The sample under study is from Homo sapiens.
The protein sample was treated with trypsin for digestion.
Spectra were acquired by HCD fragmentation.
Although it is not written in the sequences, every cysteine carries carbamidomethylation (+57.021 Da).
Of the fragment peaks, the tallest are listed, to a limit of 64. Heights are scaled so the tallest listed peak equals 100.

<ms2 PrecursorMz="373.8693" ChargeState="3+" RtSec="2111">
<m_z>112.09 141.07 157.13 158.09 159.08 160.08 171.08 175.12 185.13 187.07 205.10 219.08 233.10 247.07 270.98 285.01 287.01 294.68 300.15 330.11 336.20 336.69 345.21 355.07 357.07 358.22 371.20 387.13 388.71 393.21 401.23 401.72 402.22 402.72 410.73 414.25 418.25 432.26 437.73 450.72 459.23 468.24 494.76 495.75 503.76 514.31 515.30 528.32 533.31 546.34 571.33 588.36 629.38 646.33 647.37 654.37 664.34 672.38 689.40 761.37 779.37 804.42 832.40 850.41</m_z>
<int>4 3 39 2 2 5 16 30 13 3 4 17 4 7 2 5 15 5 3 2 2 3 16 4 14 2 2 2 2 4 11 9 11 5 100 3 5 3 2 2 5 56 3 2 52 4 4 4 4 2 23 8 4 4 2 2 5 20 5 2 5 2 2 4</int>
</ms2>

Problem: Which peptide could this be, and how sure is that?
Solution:
1. LADMTGLSRR: 99%

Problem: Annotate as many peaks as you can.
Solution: 112.09 (immonium R-NH3); 141.07 (internal TG-H2O); 157.13 (a2); 158.09 (y1-NH3); 159.08 (internal TG); 175.12 (y1); 185.13 (b2); 187.07 (internal AD); 205.10 (internal MT-CO); 219.08 (internal DM-CO); 233.10 (internal MT); 247.07 (internal DM); 294.68 (y5(2+)); 300.15 (b3); 336.20 (y6-H2O(2+)); 336.69 (y6-NH3(2+)); 345.21 (y6(2+)); 401.23 (y3-NH3); 401.72 (y7-H2O(2+)); 410.73 (y7(2+)); 414.25 (internal GLSR); 418.25 (y3); 459.23 (y8-H2O(2+)); 468.24 (y8(2+)); 494.76 (y9-H2O(2+)); 503.76 (y9(2+)); 514.31 (y4-NH3); 571.33 (y5-NH3); 588.36 (y5); 672.38 (y6-NH3); 689.40 (y6)

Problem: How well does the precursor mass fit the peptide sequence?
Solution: Error in ppm: -0.5 (calculated m/z 373.8695).

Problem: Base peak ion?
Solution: The ion at m/z 410.73 is y7(2+), corresponding to the last 7 residues (MTGLSRR), charge 2+.